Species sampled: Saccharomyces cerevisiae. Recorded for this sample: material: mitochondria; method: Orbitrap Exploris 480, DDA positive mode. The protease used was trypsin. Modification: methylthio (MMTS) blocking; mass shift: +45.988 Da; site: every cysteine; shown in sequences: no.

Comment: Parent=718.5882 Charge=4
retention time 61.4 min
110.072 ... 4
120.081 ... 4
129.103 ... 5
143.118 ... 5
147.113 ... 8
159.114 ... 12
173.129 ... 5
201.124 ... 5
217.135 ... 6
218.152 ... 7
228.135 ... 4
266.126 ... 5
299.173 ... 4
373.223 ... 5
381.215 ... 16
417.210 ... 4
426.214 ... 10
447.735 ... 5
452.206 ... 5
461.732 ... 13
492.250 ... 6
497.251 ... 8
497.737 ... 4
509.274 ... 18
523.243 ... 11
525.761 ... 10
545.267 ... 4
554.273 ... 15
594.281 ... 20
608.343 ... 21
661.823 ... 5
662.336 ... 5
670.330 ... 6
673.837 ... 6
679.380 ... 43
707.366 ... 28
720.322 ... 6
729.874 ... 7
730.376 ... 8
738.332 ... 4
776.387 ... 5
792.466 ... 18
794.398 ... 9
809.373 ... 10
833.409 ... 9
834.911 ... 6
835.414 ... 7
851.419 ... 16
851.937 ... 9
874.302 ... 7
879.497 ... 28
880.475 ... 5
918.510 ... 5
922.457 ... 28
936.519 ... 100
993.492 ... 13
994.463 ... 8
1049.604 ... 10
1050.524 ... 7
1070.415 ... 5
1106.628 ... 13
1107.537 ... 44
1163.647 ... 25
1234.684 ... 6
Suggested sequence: ICHDNNMPVVPFSGGTSLEGHFLPTR (about even, 60%); or something else (about even, 40%)
Neutral mass: 2870.324 Da
What each peak is:
110.07: immonium H
120.08: immonium F
373.22: y3
729.87: y14^2
730.38: y14^2 M+1
794.40: y15-18^2
851.94: y16^2
874.30: b7
1070.42: b9
Likely also present: AGHWAAISGAAGGLGSLAVQYAK (3+, m/z 719.38): y1 147.11, y2 218.15, b3 266.13, y3 381.22, b4 452.21, y4 509.27, b5 523.24, b6 594.28, y5 608.34, y6 679.38, b7 707.37, y7 792.47, b9 851.42, y8 879.50, b10 922.46, y9 936.52, b11 993.49, y10 1049.60, b12 1050.52, y11 1106.63, b13 1107.54, y12 1163.65, y13 1234.68